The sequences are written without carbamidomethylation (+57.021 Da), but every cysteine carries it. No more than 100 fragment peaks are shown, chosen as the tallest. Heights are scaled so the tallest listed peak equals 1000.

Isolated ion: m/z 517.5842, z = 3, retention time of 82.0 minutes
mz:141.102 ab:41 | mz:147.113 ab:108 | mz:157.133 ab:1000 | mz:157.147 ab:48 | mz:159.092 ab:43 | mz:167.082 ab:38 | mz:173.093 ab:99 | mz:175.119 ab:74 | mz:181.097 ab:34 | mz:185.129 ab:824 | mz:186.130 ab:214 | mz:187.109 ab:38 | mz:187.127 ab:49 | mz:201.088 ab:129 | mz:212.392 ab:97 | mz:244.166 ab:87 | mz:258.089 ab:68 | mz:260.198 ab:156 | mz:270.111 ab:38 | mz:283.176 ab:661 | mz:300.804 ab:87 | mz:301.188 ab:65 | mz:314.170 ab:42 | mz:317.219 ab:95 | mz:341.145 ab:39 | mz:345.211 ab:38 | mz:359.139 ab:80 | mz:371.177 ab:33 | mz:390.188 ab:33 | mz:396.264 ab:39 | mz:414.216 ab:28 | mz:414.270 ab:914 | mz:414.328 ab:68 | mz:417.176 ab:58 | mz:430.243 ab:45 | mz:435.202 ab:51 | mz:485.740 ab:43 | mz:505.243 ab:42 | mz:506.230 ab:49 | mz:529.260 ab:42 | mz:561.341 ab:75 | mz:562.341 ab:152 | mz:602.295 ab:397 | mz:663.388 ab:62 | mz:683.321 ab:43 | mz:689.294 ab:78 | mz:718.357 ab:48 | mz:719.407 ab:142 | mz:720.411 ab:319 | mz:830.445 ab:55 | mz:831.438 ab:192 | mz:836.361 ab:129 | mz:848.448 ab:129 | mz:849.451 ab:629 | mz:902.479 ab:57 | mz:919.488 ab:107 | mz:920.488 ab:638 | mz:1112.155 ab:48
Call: GDLKDCFIPCTPK (probable, 90%)
PTMs: only the fixed ones | Molecular formula: C67H107N17O21S2 | Precursor error: +2.5 ppm | Matched intensity: 10% | Bond coverage: 8 of 12 | Source protein: C-1-tetrahydrofolate synthase, cytoplasmic (Mthfd1, P27653) | Residues the ladder does not order: G1-D5
Fragment ions: {"y1": 147.113, "y2": 244.166, "y3": 345.211, "y4": 505.243, "b5": 529.260, "y5": 602.295, "b6": 689.294, "b7": 836.361}

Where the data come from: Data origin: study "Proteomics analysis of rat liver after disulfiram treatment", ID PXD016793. Species sampled: Rattus norvegicus. The study asks how long-term dietary disulfiram changes the liver proteome in relation to its anti-obesity effects. Male Sprague-Dawley rats were fed standard diet alone or supplemented with a low or high dose of disulfiram for 12 weeks (8 per group). Livers were analysed by label-free proteomics. Experimental condition: strain: Sprague-Dawley; material: liver; treatment: disulfiram; dose: 100 mg/kg body weight; medium: standard diet; time: 12 weeks. The peptides come from proteins digested with trypsin. Fragmentation was carried out by HCD, with Q Exactive as the instrument.